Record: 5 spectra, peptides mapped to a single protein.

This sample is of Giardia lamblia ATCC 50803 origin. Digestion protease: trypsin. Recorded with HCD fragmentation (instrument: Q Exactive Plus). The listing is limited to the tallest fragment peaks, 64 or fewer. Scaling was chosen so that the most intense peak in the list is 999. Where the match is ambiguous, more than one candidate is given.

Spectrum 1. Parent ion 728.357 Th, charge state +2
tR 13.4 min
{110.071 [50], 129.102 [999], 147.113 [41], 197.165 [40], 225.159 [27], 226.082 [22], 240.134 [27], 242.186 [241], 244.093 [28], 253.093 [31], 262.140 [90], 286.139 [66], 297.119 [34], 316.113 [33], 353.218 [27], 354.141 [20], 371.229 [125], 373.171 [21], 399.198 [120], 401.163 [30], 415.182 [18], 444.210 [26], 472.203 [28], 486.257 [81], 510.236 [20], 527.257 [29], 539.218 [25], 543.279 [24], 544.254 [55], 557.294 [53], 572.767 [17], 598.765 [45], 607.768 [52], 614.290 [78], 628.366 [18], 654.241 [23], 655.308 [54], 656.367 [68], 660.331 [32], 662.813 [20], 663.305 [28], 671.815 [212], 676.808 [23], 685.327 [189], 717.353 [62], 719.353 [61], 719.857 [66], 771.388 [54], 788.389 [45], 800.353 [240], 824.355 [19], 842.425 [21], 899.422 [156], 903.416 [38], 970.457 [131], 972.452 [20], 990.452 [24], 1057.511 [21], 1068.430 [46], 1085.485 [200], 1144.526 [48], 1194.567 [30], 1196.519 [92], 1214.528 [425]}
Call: LKEDAVDASQHDK (very strong)
Marked peaks:
110.07,imm(H)
129.10,y1-18
147.11,y1
225.16,b2-17
242.19,b2
253.09,int. HD
262.14,y2
286.14,int. DAV
316.11,int. EDA
353.22,b3-18
371.23,b3
373.17,int. KED
399.20,y3
415.18,int. EDAV
444.21,int. KEDA
486.26,b4
510.24,y4-17
527.26,y4
557.29,b5
598.77,y11-18^2
607.77,y11^2
614.29,y5
628.37,a6
655.31,b12^2
656.37,b6
662.81,y12-18^2
663.31,y12-17^2
671.82,y12^2
685.33,y6
719.35,precursor-18^2
719.86,precursor-18^2 13C
771.39,b7
800.35,y7
842.43,b8
899.42,y8
970.46,y9
1057.51,b10
1085.49,y10
1194.57,b11
1196.52,y11-18
1214.53,y11

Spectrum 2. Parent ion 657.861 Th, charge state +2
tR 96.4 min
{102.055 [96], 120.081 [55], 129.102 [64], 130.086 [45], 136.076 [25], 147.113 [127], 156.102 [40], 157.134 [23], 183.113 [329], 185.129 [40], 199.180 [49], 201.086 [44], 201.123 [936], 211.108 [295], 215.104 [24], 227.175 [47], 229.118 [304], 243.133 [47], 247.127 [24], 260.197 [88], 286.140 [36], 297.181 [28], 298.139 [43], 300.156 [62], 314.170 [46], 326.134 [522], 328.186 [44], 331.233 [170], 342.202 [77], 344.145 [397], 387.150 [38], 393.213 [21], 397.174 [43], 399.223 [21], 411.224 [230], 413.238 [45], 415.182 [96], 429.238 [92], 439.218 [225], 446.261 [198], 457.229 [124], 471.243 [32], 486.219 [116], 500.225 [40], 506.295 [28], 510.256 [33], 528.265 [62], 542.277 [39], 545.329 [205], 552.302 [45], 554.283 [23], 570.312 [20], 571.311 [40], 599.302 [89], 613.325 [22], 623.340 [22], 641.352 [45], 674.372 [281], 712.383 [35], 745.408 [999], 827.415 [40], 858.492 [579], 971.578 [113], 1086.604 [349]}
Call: EVDLLAEVDALK (very strong)
Marked peaks:
102.06,a1
129.10,y1-18
130.09,y1-17
147.11,y1
157.13,int. LA-28
185.13,int. LA
199.18,int. LL-28
201.09,int. AE
201.12,a2
211.11,b2-18
215.10,int. VD
227.18,int. LL
229.12,b2
260.20,y2
286.14,int. VDA
300.16,int. AEV
314.17,int. LAE
326.13,b3-18
328.19,int. VDL
331.23,y3
342.20,int. DLL
344.15,b3
399.22,int. VDAL
413.24,int. DLLA
415.18,int. AEVD
429.24,y4-17
439.22,b4-18
446.26,y4
457.23,b4
545.33,y5
552.30,b5-18
570.31,b5
623.34,b6-18
641.35,b6
674.37,y6
745.41,y7
858.49,y8
971.58,y9
1086.60,y10

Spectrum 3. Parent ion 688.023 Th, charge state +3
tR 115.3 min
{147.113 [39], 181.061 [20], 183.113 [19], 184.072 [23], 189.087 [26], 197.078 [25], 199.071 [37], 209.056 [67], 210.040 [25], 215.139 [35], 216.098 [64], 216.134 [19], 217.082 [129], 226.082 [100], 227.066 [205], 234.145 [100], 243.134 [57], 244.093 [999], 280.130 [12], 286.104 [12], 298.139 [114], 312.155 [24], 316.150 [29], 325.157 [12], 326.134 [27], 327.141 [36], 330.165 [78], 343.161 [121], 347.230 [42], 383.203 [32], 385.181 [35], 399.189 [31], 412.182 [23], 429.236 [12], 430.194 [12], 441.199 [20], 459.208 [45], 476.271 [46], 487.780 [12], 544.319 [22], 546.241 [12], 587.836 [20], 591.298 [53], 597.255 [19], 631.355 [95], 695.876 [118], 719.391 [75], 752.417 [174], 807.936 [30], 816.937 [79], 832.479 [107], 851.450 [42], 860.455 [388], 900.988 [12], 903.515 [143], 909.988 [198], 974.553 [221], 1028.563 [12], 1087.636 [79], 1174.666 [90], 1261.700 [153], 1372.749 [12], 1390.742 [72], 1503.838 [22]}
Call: DQVSELESSLAALKDELSK (very strong)
Marked peaks:
147.11,y1
189.09,int. SE-28
199.07,int. SE-18
215.14,int. EL-28
216.10,a2
216.13,y2-18
217.08,int. SE
226.08,b2-18
227.07,b2-17
234.15,y2
243.13,int. EL
244.09,b2
298.14,int. VSE-18
312.16,int. SEL-18
316.15,int. VSE
326.13,b3-17
330.17,int. SEL
343.16,b3
347.23,y3
412.18,b4-18
429.24,int. VSEL
430.19,b4
459.21,int. SELE
476.27,y4
487.78,y9^2
544.32,y10^2
587.84,y11^2
591.30,y5
631.36,y12^2
695.88,y13^2
719.39,y6
752.42,y14^2
807.94,y15-18^2
816.94,y15^2
832.48,y7
851.45,y16-18^2
860.46,y16^2
900.99,y17-18^2
903.52,y8
909.99,y17^2
974.55,y9
1087.64,y10
1174.67,y11
1261.70,y12
1390.74,y13
1503.84,y14

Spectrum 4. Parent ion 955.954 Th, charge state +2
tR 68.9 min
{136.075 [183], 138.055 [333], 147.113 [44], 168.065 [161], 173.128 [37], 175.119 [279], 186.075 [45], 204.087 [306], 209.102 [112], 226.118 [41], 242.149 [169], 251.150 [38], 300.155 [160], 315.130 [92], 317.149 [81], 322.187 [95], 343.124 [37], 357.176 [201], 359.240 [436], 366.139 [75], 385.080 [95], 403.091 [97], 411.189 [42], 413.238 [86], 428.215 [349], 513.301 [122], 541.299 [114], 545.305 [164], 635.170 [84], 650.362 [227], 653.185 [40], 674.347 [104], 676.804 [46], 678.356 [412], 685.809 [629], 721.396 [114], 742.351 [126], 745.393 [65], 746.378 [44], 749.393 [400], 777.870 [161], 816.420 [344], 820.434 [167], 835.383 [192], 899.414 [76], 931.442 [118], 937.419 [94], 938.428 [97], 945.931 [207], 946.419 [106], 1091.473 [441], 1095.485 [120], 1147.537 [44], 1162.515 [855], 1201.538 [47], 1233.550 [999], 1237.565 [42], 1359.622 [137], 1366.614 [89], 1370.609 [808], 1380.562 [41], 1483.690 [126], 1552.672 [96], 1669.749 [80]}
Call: LQDALHAAC(cam)DAAEADALR (very strong)
Marked peaks:
175.12,y1
209.10,int. HA
242.15,b2
251.15,int. LH
300.16,int. DAL
315.13,int. QDA
322.19,int. ALH
357.18,b3
359.24,y3
411.19,b4-17
428.22,b4
513.30,a5
541.30,b5
545.31,y5
650.36,a6
674.35,y6
676.80,y13-18^2
678.36,b6
685.81,y13^2
721.40,a7
742.35,y14^2
749.39,b7
777.87,y15^2
816.42,y8
820.43,b8
835.38,y16^2
899.41,y17^2
931.44,y9
1091.47,y10
1095.49,b10
1162.52,y11
1233.55,y12
1237.57,b12
1366.61,b13
1370.61,y13
1483.69,y14
1552.67,b15
1669.75,y16

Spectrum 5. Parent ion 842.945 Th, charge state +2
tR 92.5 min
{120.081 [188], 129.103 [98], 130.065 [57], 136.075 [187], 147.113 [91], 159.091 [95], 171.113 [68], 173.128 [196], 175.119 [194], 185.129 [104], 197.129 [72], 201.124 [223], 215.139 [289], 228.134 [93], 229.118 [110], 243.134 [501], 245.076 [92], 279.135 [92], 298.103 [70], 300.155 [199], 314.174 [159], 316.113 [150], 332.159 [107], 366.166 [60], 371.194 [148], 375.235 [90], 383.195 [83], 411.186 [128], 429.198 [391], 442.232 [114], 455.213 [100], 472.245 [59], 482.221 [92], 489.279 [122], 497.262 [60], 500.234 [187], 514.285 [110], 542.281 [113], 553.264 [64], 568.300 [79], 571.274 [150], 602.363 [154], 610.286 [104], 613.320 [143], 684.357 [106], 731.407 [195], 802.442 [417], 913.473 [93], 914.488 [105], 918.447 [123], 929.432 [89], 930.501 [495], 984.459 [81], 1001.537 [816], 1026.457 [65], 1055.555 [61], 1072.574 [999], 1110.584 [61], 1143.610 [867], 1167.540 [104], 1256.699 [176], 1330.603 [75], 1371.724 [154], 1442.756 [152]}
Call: LEADLAAAQAELNSLR (very strong)
Marked peaks:
173.13,int. SL-28
175.12,y1
185.13,int. LA
201.12,int. SL
215.14,a2
228.13,int. LN
229.12,int. DL
243.13,b2
298.10,int. EAD-18
300.16,int. ADL
314.17,b3
316.11,int. EAD
371.19,int. ADLA
375.24,y3
411.19,b4-18
429.20,b4
442.23,int. QAEL
489.28,y4
514.29,a5
542.28,b5
602.36,y5
613.32,b6
684.36,b7
731.41,y6
802.44,y7
913.47,y8-17
930.50,y8
1001.54,y9
1055.56,y10-17
1072.57,y10
1143.61,y11
1256.70,y12
1371.72,y13
1442.76,y14

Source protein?
Ankyrin repeat protein 1 (GL50803_0041212, A0A644EYT1, Giardia intestinalis).